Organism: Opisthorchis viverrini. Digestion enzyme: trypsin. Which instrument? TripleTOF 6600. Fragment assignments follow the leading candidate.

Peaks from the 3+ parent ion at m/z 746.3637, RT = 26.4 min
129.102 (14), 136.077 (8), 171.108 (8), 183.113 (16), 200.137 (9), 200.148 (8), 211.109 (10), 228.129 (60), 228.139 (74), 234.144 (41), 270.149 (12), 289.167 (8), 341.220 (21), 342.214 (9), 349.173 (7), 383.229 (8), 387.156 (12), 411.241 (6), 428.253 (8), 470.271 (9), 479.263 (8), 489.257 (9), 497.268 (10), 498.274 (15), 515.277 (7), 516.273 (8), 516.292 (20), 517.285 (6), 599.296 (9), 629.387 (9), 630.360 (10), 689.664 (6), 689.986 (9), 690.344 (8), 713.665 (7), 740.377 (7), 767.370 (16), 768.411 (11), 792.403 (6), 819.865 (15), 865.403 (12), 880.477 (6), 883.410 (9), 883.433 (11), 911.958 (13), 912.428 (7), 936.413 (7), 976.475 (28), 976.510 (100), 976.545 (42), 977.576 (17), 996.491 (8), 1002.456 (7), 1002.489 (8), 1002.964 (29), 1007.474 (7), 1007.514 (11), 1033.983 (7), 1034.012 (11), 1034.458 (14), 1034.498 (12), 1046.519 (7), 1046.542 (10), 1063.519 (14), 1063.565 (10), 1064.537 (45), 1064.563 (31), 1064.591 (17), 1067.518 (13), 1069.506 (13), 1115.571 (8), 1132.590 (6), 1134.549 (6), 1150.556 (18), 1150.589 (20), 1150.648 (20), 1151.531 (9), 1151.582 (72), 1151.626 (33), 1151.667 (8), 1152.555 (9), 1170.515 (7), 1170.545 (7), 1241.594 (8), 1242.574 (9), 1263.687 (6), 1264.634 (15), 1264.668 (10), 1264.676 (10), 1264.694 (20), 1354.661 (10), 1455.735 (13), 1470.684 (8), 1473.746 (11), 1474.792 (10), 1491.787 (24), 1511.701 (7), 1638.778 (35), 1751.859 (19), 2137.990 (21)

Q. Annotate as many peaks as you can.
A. 234.144 (y2); 349.173 (y3); 883.410 (y7); 996.491 (y8); 1067.518 (y9); 1638.778 (y14); 1751.859 (y15); 911.958 (y16++); 976.475 (y17++); 1033.983 (y18++); 689.664 (y18+++); 2137.990 (y19); 1069.506 (y19++); 599.296 (b6); 865.403 (b8); 1007.474 (b10); 1170.545 (b11); 1241.594 (b12); 1354.661 (b13); 1002.456 (b18++); 129.102 (y1-H2O); 136.077 (Imm-Y)

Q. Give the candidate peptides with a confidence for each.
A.
#1 VADEAIHEAAYALDKYQDSK | secure, 99%